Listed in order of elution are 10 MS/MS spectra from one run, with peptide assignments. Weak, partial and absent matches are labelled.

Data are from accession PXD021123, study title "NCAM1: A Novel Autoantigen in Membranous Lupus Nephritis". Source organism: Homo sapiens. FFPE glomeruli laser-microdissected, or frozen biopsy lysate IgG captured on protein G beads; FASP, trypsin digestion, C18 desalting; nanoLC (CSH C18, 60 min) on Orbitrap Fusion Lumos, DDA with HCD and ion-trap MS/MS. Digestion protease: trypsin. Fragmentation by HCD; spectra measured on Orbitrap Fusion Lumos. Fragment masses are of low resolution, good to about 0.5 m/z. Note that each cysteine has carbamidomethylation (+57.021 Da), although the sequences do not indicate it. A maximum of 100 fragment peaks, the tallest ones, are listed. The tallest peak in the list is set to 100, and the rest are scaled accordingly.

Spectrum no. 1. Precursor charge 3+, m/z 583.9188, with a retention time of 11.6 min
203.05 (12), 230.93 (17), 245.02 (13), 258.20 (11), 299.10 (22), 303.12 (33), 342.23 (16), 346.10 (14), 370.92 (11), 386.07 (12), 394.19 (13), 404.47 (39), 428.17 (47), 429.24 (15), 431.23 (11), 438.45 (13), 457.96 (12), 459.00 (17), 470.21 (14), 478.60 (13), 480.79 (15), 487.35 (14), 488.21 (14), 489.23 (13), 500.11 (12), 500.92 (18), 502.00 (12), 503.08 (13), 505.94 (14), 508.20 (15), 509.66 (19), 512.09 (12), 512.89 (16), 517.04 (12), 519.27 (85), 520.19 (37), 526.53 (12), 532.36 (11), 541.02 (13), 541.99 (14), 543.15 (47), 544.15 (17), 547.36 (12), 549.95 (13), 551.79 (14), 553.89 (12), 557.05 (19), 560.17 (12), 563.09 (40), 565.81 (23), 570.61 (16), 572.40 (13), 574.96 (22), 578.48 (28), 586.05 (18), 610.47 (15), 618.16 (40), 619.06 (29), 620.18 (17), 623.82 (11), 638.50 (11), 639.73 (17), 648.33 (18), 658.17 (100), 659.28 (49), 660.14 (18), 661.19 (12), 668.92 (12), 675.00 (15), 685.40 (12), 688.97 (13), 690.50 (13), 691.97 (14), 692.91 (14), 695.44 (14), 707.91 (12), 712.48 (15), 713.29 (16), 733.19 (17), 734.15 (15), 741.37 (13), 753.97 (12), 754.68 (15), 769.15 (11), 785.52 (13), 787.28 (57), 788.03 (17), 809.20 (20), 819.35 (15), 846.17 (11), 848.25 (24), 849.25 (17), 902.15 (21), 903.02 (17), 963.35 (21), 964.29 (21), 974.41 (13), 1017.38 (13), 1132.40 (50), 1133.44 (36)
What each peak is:
658.17  b6
519.27  y4
787.28  b7
1132.40  b10
659.28  b6 isotope
428.17  b4
543.15  b5
618.16  y5
520.19  y4 isotope
1133.44  b10 isotope
303.12  y2
848.25  y7
299.10  b3
963.35  y8
544.15  b5 isotope
849.25  y7 isotope
429.24  b4 isotope
1017.38  b9
394.19  b7^2+
Sequence: RAAEDDEDDDVDTK[+27.9949]K [strong]
Chemical formula: C68H108N20O34
Cleavages seen: 10 of 14
Protein match: Prothymosin alpha (PTMA, P06454)
Taxon: Homo sapiens

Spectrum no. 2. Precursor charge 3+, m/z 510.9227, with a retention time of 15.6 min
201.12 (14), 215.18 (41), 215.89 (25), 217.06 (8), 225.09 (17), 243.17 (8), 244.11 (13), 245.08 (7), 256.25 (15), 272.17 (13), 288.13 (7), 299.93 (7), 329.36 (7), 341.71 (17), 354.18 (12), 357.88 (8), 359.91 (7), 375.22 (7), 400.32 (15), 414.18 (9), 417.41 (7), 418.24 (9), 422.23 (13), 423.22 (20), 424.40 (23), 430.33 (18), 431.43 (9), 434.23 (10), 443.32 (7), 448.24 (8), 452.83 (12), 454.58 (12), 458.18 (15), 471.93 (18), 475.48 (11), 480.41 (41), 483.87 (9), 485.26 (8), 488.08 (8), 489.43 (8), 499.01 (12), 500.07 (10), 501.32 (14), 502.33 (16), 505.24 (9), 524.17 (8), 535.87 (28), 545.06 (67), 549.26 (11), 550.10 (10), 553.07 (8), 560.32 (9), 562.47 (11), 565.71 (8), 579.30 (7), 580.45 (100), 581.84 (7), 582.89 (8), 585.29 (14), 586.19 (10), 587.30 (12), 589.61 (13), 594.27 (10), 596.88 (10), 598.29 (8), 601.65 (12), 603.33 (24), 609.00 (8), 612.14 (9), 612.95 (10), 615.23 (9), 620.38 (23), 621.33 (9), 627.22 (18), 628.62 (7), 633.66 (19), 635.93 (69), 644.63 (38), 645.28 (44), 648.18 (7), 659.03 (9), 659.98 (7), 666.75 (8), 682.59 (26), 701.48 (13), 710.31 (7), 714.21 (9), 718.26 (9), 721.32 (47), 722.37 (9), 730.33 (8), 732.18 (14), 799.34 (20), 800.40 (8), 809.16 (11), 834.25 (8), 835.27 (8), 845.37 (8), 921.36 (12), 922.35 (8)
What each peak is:
580.45  y9^2+
635.93  y10-18^2+
545.06  y8^2+
645.28  y10^2+
215.18  a2
480.41  y7^2+
682.59  y5
423.22  y6^2+
430.33  y3
225.09  b2-18
701.48  y11^2+
354.18  b3-18
243.17  b2
845.37  y6
443.32  b4
Sequence: ELEAENYHDIK[+14.0157]R [strong]
Chemical formula: C66H103N19O23
Cleavages seen: 8 of 11
Protein match: Spectrin beta chain, non-erythrocytic 1 (SPTBN1, Q01082)
Taxon: Homo sapiens

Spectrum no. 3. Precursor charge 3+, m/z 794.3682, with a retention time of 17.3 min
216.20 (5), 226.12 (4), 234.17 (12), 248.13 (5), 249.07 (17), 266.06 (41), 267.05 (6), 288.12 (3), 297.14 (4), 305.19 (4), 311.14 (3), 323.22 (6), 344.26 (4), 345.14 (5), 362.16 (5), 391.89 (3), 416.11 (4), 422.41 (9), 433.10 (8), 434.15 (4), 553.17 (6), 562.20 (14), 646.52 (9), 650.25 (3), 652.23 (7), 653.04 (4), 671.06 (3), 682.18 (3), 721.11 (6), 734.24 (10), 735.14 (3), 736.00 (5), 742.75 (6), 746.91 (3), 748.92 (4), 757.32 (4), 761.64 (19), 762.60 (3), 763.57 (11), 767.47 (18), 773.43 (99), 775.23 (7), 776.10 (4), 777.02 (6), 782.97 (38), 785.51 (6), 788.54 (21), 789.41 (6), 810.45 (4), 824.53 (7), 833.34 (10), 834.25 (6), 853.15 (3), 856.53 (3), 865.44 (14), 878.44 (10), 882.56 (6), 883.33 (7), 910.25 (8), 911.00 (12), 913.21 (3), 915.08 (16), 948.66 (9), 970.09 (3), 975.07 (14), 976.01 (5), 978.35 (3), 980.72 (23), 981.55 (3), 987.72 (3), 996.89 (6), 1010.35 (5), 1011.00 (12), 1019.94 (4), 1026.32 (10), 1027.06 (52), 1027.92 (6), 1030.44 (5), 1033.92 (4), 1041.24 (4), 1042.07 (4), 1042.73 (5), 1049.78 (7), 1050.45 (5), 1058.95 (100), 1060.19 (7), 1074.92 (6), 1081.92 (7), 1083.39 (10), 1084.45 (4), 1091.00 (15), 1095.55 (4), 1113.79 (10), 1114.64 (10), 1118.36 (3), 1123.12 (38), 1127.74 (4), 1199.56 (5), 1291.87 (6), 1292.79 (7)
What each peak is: -
Sequence: none found

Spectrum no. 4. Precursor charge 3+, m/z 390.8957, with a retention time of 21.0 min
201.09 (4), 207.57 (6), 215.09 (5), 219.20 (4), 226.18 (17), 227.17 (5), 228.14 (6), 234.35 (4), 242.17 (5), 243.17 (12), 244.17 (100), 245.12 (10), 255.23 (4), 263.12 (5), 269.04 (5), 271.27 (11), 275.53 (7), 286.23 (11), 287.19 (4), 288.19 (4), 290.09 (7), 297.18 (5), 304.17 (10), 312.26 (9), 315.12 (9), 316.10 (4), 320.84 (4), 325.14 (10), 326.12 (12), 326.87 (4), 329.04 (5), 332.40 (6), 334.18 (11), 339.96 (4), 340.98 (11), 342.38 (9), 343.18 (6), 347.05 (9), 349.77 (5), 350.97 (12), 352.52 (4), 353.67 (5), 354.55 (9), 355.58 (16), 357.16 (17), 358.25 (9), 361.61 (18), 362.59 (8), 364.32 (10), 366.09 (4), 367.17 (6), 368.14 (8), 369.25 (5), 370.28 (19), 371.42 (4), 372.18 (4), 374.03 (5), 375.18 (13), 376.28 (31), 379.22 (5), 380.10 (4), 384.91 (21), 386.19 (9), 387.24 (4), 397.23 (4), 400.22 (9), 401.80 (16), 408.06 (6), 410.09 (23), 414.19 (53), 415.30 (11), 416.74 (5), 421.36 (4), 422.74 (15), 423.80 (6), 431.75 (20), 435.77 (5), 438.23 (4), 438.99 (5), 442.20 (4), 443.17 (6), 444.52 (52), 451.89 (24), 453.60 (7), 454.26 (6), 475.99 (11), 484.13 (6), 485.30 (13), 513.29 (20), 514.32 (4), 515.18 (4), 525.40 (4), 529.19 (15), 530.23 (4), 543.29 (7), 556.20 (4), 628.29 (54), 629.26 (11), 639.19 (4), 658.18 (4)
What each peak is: -
Sequence: no confident match

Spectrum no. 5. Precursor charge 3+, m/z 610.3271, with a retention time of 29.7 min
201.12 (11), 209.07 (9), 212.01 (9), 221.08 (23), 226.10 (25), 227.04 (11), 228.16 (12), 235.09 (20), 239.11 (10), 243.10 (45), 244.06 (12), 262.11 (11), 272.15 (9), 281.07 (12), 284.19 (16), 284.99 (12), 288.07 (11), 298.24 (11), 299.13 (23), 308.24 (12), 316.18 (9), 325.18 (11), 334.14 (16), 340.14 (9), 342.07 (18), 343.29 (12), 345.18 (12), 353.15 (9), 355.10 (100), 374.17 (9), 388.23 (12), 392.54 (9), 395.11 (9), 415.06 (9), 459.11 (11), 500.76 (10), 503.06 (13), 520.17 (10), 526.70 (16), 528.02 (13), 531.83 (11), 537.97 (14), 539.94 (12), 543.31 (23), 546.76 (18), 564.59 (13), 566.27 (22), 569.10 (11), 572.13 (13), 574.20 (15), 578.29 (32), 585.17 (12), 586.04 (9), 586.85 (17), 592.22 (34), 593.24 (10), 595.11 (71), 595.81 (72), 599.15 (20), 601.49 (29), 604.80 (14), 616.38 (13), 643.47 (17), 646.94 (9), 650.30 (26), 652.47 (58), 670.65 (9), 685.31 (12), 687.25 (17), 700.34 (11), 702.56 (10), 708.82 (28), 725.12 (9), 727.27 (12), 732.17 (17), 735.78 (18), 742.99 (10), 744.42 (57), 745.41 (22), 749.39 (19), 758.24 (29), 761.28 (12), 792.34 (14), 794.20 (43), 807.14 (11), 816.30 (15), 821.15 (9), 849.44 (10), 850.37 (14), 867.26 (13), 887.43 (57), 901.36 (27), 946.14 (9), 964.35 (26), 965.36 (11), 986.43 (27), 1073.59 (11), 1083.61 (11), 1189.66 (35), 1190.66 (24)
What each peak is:
595.81  y10^2+
652.47  y11^2+
744.42  y13^2+
243.10  b2
794.20  y14^2+
1189.66  y10
708.82  y12^2+
964.35  y8
650.30  y5
226.10  b2-17
1190.66  y10 isotope
749.39  y6
342.07  b3
546.76  y9^2+
850.37  y7
388.23  y3
965.36  y8 isotope
Sequence: NQVALNPQNTVFDAK[+14.0157]R [moderate]; else NQVALNPQNTVFD[+14.0157]AKR [very weak]
Localization is not certain.
Protein match: Heat shock 70 kDa protein 1A (HSPA1A, P0DMV8)
Taxon: Homo sapiens

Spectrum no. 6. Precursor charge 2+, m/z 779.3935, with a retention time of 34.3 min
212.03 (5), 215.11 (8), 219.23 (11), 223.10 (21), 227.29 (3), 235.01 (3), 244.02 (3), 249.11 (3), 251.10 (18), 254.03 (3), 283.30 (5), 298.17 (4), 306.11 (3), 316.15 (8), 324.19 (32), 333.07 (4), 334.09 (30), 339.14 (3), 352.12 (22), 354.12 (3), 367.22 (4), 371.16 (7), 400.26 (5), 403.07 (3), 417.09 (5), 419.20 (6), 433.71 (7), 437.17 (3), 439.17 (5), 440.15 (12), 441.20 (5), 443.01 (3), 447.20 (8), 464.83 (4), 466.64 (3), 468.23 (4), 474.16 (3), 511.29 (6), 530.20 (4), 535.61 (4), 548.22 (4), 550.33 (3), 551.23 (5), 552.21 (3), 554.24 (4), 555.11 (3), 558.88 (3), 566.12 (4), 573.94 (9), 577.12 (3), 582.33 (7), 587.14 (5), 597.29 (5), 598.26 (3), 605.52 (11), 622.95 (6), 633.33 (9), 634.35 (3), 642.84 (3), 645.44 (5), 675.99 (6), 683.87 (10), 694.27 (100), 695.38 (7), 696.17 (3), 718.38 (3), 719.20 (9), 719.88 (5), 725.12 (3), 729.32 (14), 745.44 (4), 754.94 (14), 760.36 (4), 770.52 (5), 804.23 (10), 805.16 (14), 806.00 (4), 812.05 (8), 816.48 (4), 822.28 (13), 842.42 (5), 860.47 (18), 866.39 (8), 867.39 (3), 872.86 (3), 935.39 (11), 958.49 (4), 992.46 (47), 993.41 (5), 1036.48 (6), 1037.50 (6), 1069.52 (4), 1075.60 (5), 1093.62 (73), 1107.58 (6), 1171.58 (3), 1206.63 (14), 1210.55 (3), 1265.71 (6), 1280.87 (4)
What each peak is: -
Sequence: unidentified

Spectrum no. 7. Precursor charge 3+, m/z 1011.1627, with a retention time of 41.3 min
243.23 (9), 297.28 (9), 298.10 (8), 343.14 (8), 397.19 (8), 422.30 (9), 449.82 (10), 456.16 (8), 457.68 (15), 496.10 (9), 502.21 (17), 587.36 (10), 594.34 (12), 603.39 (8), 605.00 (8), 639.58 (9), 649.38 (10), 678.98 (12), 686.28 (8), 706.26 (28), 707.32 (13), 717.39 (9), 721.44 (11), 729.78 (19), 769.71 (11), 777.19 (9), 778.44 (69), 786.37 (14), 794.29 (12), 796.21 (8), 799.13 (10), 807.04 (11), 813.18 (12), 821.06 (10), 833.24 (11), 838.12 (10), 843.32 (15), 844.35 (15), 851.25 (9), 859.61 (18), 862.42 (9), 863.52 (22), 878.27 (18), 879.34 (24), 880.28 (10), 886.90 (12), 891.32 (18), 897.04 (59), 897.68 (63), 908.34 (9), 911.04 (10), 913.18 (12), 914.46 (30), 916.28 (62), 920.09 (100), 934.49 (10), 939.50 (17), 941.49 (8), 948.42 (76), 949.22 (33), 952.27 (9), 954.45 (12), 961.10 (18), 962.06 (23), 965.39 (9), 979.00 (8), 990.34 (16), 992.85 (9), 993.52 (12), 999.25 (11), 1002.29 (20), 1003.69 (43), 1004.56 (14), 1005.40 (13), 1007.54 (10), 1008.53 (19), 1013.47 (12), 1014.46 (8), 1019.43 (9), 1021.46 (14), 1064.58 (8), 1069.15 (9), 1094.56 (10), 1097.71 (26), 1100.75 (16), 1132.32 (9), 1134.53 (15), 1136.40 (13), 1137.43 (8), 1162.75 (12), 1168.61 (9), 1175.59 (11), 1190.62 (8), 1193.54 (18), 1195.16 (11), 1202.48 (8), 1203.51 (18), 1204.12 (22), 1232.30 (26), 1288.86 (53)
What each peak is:
920.09  y18^2+
948.42  y19^2+
778.44  y15^2+
916.28  y28^3+
897.04  y27^3+
1288.86  y26^2+ or y12
1003.69  y20-18^2+
914.46  y8
1097.71  y22^2+
1232.30  y25^2+
863.52  y17^2+ or b19-18^2+
1008.53  b11
1203.51  y24^2+
1193.54  b13
502.21  y4
1100.75  y10
843.32  y7
1136.40  b12
1013.47  y9
807.04  y16^2+
649.38  y5
1069.15  y21^2+
1014.46  y9 isotope
1137.43  b12 isotope
343.14  b4
456.16  b5
Sequence: GLDGP[+15.9949]P[+15.9949]GPDGLQGP[+15.9949]P[+15.9949]GPP[+15.9949]GTSSVAHGFLITR [moderate]

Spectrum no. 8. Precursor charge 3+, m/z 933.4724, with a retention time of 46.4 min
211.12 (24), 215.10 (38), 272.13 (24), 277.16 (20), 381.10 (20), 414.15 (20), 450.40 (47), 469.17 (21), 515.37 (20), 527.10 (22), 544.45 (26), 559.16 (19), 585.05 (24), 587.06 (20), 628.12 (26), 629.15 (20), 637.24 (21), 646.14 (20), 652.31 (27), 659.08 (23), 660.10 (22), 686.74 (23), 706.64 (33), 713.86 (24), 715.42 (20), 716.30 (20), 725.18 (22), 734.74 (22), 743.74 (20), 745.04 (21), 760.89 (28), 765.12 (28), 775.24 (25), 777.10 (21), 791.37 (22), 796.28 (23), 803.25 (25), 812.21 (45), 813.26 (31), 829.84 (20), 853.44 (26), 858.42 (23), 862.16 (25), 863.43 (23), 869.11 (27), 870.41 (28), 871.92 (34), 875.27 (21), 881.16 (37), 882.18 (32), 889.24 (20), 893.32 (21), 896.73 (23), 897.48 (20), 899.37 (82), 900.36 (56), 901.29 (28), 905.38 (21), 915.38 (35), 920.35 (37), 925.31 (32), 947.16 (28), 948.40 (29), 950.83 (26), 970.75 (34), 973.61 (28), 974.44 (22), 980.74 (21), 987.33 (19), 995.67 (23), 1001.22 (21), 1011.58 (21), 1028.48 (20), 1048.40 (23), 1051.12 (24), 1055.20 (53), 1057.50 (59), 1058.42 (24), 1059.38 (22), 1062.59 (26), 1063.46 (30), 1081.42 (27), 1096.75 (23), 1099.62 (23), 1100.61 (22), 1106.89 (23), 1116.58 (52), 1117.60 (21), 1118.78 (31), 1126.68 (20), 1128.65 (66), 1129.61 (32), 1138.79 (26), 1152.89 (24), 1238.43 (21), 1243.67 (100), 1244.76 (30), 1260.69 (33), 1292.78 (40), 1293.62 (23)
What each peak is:
1128.65  b10
920.35  b17^2+
970.75  b18^2+
871.92  b16^2+
948.40  y17^2+
686.74  y12^2+
858.42  y7
Sequence: TTKIPCDSPQSDPVDTPTSTK[+14.0157]QRPK [very weak]; else TTKIPCDSPQSDPVDTPTSTKQR[+14.0157]PK [very weak]; else TTKIPCDSPQSDPVDTPTSTKQRPK[+14.0157] [very weak]
Localization is not certain.

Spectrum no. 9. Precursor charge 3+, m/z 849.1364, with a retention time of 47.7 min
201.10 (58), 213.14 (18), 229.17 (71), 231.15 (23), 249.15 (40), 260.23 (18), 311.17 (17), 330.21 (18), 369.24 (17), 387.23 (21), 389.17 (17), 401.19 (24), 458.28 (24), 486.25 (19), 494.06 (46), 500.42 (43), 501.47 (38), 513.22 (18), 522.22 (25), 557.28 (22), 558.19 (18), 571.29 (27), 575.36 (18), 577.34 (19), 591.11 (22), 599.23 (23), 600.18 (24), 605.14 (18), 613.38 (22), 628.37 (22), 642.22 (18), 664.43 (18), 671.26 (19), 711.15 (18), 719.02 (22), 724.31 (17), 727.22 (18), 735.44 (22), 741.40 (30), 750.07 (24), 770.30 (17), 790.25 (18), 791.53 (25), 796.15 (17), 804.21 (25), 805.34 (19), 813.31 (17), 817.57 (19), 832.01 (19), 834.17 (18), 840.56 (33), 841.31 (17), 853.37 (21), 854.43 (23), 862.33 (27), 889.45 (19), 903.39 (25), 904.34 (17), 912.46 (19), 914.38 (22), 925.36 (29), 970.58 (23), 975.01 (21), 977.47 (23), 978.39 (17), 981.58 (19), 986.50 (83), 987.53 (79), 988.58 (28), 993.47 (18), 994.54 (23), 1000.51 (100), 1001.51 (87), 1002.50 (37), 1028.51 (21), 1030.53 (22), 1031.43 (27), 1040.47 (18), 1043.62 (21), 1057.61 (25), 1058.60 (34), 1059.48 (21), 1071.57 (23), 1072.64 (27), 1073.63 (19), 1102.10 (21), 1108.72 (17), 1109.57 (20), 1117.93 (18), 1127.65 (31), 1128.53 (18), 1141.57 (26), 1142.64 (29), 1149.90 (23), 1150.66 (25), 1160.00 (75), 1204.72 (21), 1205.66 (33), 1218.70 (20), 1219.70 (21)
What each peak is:
986.50  y9
229.17  b2
201.10  a2
494.06  y9^2+
741.40  b7
571.29  b11^2+ or a6
1141.57  b11
1057.61  y10
854.43  y16^2+
599.23  b6
1030.53  y19^2+
1204.72  y11
387.23  b4
486.25  b5
889.45  y8
671.26  b13^2+
577.34  y5
330.21  b3
790.25  y7
1108.72  y21^2+
Sequence: VETGVLK[+14.0157]PGM[+15.9949]VVTFAPVNVTTEVK [moderate]; else VETGVLKPGM[+15.9949]VVTFAPVNVTTEVK[+14.0157] [very weak]
Localization is not certain.

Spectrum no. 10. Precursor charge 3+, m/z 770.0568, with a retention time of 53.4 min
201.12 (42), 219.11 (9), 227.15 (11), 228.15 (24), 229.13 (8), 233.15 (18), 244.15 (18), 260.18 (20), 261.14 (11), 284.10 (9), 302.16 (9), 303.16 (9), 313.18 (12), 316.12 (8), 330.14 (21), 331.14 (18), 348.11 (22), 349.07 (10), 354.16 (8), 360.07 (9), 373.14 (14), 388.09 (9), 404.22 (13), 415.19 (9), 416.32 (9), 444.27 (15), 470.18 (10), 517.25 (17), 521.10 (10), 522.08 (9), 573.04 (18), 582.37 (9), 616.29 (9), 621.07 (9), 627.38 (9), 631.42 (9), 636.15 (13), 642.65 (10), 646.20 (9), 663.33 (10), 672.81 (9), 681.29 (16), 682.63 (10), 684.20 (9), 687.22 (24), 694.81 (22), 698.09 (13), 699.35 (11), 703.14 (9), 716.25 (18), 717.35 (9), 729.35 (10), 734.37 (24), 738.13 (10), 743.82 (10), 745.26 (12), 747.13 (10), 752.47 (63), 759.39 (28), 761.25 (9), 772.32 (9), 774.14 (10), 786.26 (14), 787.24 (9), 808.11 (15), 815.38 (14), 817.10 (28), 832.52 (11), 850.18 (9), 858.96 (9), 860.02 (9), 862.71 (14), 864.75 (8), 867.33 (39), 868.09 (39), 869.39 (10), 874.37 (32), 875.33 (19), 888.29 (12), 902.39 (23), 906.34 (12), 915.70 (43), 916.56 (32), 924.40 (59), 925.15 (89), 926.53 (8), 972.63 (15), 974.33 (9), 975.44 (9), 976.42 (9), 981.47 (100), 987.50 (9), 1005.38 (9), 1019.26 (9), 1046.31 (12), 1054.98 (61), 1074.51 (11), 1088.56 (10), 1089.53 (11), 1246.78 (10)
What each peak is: -
Sequence: no reliable match